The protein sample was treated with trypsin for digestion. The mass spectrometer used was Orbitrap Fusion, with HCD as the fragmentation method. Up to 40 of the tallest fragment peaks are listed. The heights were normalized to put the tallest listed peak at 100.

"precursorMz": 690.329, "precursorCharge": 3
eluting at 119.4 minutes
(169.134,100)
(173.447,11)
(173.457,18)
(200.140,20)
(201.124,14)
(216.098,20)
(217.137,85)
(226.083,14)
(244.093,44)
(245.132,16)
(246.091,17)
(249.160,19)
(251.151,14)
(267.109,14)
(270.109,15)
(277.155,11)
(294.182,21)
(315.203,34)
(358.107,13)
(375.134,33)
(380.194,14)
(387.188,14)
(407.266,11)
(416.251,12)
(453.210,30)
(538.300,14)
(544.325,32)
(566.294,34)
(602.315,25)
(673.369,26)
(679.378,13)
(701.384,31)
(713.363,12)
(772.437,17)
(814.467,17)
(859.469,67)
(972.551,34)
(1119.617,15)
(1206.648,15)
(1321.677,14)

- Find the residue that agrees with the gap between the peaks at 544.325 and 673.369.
  The match is glutamate (E): gap 129.044, residue mass 129.043.

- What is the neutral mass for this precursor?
  2067.965 Da, found by subtracting 1.00728 from the m/z and multiplying the difference by 3.

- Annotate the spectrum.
  y2	294.182
y3	407.266
y4	544.325
y5	673.369
y6	772.437
y7	859.469
y8	972.551
y9	1119.617
y10	1206.648
y11	1321.677
b2	245.132
y2-NH3	277.155
a2	217.137
internal MNE	375.134
internal EHI	380.194
internal SVEH	453.210

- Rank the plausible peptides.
  - IMNEMEDSFLSVEHIFK [99%]